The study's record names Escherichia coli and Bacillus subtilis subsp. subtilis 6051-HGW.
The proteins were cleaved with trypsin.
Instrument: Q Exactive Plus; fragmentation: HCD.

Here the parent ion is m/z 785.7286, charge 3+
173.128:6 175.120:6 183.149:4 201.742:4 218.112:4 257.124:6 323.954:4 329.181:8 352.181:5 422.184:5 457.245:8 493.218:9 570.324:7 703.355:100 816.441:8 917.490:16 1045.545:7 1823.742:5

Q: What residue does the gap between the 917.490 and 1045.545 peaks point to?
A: Gap 128.055: glutamine (Q), residue mass 128.059.

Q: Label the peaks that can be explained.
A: 173.128 -> a2; 175.120 -> y1; 257.124 -> int(QQ); 329.181 -> b3; 352.181 -> y6^2; 422.184 -> y3; 457.245 -> b4; 493.218 -> y4; 570.324 -> b5; 703.355 -> y6; 816.441 -> y7; 917.490 -> y8; 1045.545 -> y9

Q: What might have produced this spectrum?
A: SIQQIFETSFEQTLPIASC[Carbamidomethyl]R [99%]